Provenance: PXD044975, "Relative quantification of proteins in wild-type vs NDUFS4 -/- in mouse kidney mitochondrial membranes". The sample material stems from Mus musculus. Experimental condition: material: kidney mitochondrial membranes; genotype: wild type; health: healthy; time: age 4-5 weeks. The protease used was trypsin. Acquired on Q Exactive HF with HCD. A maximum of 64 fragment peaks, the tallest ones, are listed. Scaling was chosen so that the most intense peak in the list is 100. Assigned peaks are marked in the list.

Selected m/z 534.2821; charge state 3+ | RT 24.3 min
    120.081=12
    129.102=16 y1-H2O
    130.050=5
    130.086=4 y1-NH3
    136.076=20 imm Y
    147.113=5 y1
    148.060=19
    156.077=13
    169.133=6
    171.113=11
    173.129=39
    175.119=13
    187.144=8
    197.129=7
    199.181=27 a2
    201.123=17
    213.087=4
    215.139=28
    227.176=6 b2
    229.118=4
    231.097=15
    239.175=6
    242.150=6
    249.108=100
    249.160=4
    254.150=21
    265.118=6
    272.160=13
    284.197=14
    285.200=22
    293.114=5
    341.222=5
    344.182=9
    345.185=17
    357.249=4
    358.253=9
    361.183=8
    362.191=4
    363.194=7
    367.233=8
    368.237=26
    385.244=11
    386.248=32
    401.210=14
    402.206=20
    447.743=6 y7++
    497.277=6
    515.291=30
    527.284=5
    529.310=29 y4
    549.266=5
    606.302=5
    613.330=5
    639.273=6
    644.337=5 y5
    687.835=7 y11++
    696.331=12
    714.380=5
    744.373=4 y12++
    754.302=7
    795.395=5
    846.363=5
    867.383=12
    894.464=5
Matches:
* ILYESTHLDPERK (confidence 0.99)
PTMs: none
Formula: C71H113N19O23
Calculated monoisotopic mass: 1599.8257 Da
Share of listed intensity explained: 16%
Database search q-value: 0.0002
From protein: Cytochrome c oxidase assembly protein COX20, mitochondrial (Cox20, Q9D7J4)
Residues whose order the peaks leave open: Y3-T6, H7-L8, P10-R12